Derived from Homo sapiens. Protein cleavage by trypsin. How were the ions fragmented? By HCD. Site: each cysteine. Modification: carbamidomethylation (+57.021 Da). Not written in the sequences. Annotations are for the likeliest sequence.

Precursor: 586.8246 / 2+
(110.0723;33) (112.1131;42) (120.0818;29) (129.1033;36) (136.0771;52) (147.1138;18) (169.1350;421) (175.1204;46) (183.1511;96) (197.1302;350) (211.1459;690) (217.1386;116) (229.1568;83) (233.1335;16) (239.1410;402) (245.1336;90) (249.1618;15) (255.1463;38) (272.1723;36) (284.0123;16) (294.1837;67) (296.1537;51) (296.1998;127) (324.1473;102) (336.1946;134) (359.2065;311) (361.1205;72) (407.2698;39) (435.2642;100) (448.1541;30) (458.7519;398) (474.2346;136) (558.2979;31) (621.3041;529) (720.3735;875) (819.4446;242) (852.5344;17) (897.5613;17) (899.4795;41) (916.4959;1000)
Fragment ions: y1 175.1204 | y2 272.1723 | y3 359.2065 | y4 474.2346 | y5 621.3041 | y6 720.3735 | y7 819.4446 | y8 916.4959 | y8^2 458.7519 | y2-NH3 255.1463 | b2-H2O 239.1410 | b3-H2O 336.1946 | b4-H2O 435.2642 | a2 229.1568 | PV-CO internal 169.1350 | LP-CO internal 183.1511 | PV internal 197.1302 | LP internal 211.1459 | PVV internal 296.1998 | PVVFD internal 558.2979 | F immonium 120.0818
Peptide candidates:
1. [Acetyl]-TLPVVFDSPR (prob. 99%)
PTMs: acetylation on the N-terminus
Elemental formula: C54H85N13O16
Calculated monoisotopic mass: 1171.6237 Da
Precursor error: +9.3 ppm
Share of listed intensity explained: 87%